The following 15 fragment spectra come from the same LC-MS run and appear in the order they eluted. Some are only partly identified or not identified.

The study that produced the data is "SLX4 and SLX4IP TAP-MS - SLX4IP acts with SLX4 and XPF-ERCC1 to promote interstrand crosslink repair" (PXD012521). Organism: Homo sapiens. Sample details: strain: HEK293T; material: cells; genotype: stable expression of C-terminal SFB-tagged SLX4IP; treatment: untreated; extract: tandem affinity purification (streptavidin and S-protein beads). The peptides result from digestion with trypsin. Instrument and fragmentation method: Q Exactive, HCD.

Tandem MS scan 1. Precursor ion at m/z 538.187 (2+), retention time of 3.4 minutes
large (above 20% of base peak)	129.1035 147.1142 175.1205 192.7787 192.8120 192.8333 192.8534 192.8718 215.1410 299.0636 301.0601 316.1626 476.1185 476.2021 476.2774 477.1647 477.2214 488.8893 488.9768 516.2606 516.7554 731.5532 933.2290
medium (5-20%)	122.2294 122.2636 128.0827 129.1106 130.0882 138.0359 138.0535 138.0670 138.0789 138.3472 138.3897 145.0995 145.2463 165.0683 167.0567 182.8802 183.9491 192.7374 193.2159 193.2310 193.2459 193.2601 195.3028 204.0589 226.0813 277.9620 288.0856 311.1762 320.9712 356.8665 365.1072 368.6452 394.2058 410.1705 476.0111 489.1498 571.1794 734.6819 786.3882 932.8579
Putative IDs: unknown

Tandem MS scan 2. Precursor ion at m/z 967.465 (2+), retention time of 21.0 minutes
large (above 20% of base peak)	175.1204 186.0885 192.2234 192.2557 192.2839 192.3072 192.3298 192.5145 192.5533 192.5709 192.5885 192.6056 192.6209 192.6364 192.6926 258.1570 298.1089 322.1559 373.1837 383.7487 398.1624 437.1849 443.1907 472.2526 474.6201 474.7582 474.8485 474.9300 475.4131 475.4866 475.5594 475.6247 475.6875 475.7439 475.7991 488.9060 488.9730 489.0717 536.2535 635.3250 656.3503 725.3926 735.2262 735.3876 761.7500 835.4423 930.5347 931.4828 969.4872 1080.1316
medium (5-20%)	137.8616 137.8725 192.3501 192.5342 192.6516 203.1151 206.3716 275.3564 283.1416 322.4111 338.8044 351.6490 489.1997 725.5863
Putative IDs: {"AGGQEQNGTQQSIVVDM(+15.99)R": 0.90}
Modified residues: oxidation on M17
Residues the ladder does not order: A1-G3, Q4-E5, Q6-Q11, S12-I13
Explained peaks: y1 175.1204 | b3 186.0885 | y2-CH4SO 258.1570 | y2 322.1559 | y3-CH4SO 373.1837 | y3 437.1849 | b5 443.1907 | y4-CH4SO 472.2526 | y4 536.2535 | y5 635.3250 | y7 835.4423

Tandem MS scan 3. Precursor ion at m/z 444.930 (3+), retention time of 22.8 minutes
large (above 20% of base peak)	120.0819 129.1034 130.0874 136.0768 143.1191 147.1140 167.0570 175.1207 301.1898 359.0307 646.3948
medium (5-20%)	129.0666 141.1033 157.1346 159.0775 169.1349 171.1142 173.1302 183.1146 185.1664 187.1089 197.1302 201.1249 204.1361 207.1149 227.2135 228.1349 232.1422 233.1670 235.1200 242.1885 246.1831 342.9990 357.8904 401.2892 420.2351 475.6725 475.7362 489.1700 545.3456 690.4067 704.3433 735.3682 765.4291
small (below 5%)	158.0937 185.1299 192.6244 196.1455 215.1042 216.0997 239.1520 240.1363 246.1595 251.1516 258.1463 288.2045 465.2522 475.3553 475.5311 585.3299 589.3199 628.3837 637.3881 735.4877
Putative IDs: not identified

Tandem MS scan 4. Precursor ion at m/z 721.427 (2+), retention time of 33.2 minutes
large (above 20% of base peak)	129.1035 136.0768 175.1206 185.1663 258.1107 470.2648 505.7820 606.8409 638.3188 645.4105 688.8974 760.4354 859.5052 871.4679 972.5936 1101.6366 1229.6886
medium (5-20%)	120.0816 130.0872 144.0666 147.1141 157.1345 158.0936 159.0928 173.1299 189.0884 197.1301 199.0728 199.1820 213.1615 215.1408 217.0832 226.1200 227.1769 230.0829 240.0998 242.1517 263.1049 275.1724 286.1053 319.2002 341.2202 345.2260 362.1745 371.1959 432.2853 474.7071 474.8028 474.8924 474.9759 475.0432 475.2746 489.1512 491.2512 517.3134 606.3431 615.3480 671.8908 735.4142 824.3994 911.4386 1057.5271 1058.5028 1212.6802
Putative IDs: {"VIQEIVDKSGVVR": 0.99}
Modified residues: none
Residues the ladder does not order: S9-V12
Explained peaks: y1-NH3 158.0936 | y1 175.1206 | a2 185.1663 | b2 213.1615 | int. QE-H2O 240.0998 | int. IQ 242.1517 | int. QE 258.1107 | b3 341.2202 | int. IQE 371.1959 | b4 470.2648 | y5 517.3134 | y11-H2O^2 606.3431 | y11-NH3^2 606.8409 | y11^2 615.3480 | y6 645.4105 | y12^2 671.8908 | y7 760.4354 | y8 859.5052 | y9 972.5936 | y10 1101.6366 | y11-NH3 1212.6802 | y11 1229.6886

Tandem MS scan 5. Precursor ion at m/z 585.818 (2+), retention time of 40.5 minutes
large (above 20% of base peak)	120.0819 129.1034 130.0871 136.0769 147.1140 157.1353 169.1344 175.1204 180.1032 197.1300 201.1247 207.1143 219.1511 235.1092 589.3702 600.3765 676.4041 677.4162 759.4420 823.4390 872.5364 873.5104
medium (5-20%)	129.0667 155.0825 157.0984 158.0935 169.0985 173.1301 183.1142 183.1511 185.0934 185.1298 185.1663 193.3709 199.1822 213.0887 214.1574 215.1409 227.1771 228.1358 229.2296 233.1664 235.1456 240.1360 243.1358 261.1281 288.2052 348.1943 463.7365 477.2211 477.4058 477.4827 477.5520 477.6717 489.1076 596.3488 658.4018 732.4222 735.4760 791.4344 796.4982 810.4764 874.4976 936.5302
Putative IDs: {"SFIM(+15.99)SSTLIR": 0.99}
Modified residues: oxidation on M4
Residues the ladder does not order: S1-F2, S6-L8
Explained peaks: immonium F 120.0819 | y1-NH3 158.0935 | y1 175.1204 | a2 207.1143 | b2 235.1092 | y2 288.2052 | b3 348.1943 | b4-H2O 477.2211 | y5 589.3702 | y6 676.4041 | y7-CH4SO 759.4420 | y7 823.4390 | y8 936.5302

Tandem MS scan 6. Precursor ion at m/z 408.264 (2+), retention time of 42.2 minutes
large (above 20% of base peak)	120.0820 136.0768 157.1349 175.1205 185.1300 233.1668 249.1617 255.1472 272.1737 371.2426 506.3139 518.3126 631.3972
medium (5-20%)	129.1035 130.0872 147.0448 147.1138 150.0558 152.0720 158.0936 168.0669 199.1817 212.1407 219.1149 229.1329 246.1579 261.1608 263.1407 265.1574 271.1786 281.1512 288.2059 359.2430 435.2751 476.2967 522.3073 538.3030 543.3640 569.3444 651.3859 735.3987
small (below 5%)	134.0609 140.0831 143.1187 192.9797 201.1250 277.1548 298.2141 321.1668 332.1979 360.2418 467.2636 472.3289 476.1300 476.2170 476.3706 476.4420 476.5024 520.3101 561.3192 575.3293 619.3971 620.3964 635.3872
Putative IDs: {"ALLFVPR": 0.65}
Explained peaks: immonium F 120.0820 | a2 157.1349 | y1-NH3 158.0936 | y1 175.1205 | b2 185.1300 | int. LF-CO 233.1668 | y2-NH3 255.1472 | int. LF 261.1608 | y2 272.1737 | b3 298.2141 | y3 371.2426 | y4 518.3126 | y5 631.3972

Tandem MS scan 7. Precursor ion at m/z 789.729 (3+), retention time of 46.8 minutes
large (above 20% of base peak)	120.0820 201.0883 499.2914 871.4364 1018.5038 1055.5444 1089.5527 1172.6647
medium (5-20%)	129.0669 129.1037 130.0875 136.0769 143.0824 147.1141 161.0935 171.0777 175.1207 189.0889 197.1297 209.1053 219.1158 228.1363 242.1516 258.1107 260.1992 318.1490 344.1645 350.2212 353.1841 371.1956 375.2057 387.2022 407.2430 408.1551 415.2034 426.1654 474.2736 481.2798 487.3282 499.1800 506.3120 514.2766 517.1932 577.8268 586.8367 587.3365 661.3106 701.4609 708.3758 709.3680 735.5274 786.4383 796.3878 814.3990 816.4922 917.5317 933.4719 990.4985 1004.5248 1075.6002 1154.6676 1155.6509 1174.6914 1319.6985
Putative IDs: {"STSDGSPVM(+15.99)AVM(+15.99)PGTTDTIQVLK": 0.90}
Modified residues: oxidation on M9 and oxidation on M12
Residues the ladder does not order: S1-T2, S3-V11, G14-T15, T18-I19, Q20-V21
Explained peaks: y1-H2O 129.1037 | y1-NH3 130.0875 | y1 147.1141 | a2 161.0935 | b2-H2O 171.0777 | b2 189.0889 | b3-H2O 258.1107 | y2 260.1992 | y4 487.3282 | b6-H2O 517.1932 | y11-H2O^2 577.8268 | y11^2 586.8367 | y11^2+i 587.3365 | y6 701.4609 | y7 816.4922 | y8 917.5317 | y10 1075.6002 | y11 1172.6647 | y12 1319.6985

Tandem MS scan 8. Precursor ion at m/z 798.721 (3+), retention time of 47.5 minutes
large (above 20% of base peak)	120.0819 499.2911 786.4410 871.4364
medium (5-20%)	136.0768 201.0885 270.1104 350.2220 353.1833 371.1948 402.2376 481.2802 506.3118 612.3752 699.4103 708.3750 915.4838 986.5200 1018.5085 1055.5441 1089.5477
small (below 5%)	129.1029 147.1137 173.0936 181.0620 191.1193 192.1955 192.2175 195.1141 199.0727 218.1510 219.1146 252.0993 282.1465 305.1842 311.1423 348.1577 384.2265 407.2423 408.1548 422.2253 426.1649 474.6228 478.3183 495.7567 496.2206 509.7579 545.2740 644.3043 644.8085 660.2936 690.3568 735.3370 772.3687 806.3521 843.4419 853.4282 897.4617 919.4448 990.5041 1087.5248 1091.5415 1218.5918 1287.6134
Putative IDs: unidentified

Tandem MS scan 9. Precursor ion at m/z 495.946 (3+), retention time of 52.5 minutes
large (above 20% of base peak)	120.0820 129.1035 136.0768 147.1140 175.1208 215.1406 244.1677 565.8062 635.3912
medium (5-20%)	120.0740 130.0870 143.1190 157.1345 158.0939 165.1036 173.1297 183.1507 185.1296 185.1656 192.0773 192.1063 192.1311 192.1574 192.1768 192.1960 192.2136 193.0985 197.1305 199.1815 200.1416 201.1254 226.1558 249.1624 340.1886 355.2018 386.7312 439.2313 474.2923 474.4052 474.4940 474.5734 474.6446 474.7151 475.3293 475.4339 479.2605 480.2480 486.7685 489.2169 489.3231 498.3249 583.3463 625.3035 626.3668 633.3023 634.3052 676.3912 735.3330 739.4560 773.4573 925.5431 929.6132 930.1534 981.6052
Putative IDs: {"EILSAAEHFSIIR": 0.90}
Modified residues: none
Residues the ladder does not order: E1-L3, S4-A5, A6-E7, F9-I12
Explained peaks: immonium F 120.0820 | y1-NH3 158.0939 | y1 175.1208 | a2 215.1406 | y6^2 386.7312 | y8^2 486.7685 | y10^2 565.8062 | y5 635.3912

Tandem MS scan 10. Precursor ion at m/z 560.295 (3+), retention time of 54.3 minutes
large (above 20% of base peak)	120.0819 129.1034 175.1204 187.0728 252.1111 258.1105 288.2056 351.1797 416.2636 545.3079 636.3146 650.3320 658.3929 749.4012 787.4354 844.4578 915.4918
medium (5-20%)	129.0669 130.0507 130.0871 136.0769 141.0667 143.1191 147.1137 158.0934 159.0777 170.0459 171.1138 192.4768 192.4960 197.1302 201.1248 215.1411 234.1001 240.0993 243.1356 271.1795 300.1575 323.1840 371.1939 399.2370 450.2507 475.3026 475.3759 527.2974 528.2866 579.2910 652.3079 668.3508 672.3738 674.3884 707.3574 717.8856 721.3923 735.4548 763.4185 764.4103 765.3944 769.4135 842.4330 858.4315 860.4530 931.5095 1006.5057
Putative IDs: no peptide assigned

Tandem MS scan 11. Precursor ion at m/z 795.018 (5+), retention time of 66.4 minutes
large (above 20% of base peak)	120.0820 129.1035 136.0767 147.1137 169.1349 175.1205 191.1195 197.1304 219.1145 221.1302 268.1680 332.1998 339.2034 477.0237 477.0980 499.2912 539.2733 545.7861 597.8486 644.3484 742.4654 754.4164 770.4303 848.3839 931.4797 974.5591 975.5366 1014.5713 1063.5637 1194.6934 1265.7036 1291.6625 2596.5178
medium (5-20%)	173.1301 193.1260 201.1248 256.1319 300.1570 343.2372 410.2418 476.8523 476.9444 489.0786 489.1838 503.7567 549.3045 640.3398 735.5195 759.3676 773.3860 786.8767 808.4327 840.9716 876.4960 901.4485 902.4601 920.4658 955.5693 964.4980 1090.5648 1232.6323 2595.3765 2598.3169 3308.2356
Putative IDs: {"QSKPQPDAATALAITADSETLPESEKYNPGPQDFLLK": 0.60}
Explained peaks: immonium F 120.0820 | y1-H2O 129.1035 | immonium Y 136.0767 | y1 147.1137 | b4^2 221.1302 | b10-H2O^2 503.7567 | b11-H2O^2 539.2733 | b13^2 640.3398 | y16^2 931.4797 | y9 1014.5713 | y11 1291.6625
Likely co-fragmented peptide: AFLADPSAFVAAAPVAAATTAAPAAAAAPAKVEAK/4 at m/z 795.69, with b2 219.1145 | b3 332.1998 | b8 773.3860 | y10 955.5693 | b11 1090.5648 | y13 1194.6934 | b13 1232.6323

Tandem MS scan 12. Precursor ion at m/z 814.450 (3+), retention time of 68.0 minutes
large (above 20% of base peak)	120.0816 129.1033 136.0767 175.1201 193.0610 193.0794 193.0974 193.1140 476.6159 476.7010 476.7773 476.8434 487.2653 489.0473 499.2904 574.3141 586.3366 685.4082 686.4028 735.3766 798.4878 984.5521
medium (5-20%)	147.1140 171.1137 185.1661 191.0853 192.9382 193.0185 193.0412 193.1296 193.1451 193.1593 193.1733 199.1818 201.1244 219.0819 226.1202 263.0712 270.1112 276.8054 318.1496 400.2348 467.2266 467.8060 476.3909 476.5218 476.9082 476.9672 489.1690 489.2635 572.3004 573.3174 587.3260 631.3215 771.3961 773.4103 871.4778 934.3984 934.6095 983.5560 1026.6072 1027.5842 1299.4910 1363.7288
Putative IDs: {"NKETVLANVEGLM(+15.99)DIIVVSPQR": 0.90}
Modified residues: oxidation on M13
Residues the ladder does not order: N1-V5, L6-L12, D14-I15, P20-Q21
Explained peaks: y1 175.1201 | b2-NH3 226.1202 | int. GLM(+15.99) 318.1496 | y3 400.2348 | y4 487.2653 | b5 572.3004 | y5 586.3366 | y10^2 587.3260 | y6 685.4082 | y7 798.4878 | y9 1026.6072

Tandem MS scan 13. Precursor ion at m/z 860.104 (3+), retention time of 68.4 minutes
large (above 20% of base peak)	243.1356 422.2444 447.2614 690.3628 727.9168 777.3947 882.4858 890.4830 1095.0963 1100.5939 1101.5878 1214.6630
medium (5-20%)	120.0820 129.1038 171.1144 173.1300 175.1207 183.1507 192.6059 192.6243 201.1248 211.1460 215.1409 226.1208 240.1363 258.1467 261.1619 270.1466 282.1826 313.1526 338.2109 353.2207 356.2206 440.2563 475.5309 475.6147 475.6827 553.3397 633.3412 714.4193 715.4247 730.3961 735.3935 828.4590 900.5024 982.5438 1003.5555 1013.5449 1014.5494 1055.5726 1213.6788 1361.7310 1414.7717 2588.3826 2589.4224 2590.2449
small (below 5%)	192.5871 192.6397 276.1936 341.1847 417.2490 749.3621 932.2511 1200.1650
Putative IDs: no peptide assigned

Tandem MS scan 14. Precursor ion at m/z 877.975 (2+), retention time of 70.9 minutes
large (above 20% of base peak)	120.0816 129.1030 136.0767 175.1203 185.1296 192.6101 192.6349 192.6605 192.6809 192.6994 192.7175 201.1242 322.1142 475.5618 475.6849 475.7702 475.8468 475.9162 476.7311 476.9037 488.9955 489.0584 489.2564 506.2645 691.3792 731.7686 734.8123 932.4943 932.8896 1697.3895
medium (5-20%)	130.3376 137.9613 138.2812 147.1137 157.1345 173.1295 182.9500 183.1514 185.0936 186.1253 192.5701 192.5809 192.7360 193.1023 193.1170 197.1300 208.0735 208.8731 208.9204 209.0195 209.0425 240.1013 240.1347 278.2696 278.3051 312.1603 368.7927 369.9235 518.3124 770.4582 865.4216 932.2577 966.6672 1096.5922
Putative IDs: unidentified

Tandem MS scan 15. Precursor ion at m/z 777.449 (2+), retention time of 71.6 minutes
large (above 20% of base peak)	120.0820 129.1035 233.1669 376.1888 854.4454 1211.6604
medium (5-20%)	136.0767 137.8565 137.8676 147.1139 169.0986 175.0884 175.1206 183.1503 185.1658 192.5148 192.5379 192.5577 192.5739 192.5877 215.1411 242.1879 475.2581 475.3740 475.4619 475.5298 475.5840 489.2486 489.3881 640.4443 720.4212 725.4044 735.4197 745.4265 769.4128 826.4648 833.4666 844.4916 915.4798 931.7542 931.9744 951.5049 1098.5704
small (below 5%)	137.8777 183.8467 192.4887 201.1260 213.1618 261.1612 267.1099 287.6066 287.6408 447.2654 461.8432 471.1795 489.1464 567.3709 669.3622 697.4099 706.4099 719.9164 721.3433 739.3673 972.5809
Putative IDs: {"LFDVLHEPFLKVP": 0.99}
Modified residues: none
Residues the ladder does not order: L1-F2, L5-H6
Explained peaks: immonium F 120.0820 | y2 215.1411 | a2 233.1669 | b2 261.1612 | b3 376.1888 | a4 447.2654 | b4 475.2581 | a6 697.4099 | b12^2 719.9164 | b6 725.4044 | b7 854.4454 | b8 951.5049 | b9 1098.5704 | b10 1211.6604